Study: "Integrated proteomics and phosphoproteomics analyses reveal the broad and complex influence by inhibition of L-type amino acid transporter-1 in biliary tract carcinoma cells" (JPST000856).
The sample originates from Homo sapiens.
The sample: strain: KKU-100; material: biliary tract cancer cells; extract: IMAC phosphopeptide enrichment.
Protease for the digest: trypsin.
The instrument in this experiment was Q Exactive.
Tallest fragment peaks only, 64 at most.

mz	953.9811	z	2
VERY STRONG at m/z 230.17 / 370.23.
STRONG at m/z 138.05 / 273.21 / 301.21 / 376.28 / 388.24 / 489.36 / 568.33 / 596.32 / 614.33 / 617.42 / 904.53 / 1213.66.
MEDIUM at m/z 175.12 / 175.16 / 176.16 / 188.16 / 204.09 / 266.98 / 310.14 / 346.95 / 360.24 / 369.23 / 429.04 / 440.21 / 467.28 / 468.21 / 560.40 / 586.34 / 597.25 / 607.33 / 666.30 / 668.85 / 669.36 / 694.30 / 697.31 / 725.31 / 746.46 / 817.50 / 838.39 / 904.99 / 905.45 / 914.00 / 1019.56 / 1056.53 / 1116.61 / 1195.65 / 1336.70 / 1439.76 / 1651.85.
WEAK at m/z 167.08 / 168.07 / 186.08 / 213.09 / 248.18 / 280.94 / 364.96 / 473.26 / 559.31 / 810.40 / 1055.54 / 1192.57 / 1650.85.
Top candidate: (tmt)-AS(ph)PEPPDSAEGALK(tmt) [99%]
Mods: a TMT 6/10/11-plex tag on the N-terminus, phosphorylation on S2 and a TMT 6/10/11-plex tag on K14
Molecular formula: C74[13C]8H134N17[15N]2O30P
Calculated monoisotopic mass: 1905.9491 Da
Intensity explained: 67%
Backbone bonds with an ion: 12 of 13
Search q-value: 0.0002
Organism: Homo sapiens
Neutral mass: 1905.948 Da
Order not shown by the fragments: P3-E4
Fragment matches:
PD internal 213.09
tag ion 230.17
a1 273.21
b1 301.21
PPD internal 310.14
b2-H3PO4 370.23
y1 376.28
a2 440.21
b3-H3PO4 467.28
b2 468.21
y2 489.36
y3 560.40
b4-H3PO4 596.32
PPDSAE internal 597.25
y10++ 607.33
y4 617.42
a4 666.30
b4 694.30
y5 746.46
y6 817.50
y7 904.53
p-H3PO4++ 904.99
b7-H3PO4 905.45
y8 1019.56
y9 1116.61
b10-H3PO4 1192.57
y10-H2O 1195.65
y10 1213.66
y12 1439.76